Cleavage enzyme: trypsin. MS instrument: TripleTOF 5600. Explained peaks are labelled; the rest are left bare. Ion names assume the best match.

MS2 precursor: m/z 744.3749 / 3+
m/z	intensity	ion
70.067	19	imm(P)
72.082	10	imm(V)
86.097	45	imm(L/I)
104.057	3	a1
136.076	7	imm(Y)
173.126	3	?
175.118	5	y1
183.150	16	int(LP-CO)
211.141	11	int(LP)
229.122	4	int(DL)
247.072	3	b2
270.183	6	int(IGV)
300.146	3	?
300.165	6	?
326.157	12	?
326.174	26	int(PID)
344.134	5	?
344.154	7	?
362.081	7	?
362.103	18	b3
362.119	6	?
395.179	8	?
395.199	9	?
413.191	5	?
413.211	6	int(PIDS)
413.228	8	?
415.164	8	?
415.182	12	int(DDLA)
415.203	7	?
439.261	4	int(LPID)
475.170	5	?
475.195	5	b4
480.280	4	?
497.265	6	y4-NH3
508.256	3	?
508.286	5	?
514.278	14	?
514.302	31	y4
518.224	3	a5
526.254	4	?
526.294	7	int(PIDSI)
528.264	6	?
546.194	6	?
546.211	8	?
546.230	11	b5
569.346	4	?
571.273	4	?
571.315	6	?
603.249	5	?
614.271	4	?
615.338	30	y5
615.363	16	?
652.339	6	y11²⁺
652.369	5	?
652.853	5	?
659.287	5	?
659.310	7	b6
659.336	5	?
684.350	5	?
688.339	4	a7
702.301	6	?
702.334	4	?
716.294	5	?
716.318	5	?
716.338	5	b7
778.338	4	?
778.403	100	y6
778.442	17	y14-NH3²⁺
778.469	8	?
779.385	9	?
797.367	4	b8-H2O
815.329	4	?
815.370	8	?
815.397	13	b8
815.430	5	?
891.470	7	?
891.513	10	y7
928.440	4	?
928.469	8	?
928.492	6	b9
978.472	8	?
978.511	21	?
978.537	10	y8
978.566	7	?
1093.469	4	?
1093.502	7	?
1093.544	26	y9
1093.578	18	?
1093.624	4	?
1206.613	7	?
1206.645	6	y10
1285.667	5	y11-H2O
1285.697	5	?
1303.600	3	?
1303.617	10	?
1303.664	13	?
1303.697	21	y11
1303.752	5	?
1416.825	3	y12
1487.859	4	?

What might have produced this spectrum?
MDDLAIGVLPIDSIYTPIER (0.99)

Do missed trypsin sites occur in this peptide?
Count: 0.

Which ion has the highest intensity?
You are looking at y6 at m/z 778.403, which corresponds to the last 6 residues (YTPIER), charge 1+.

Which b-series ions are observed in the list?
b2, b3, b4, b5, b6, b7, b8 and b9.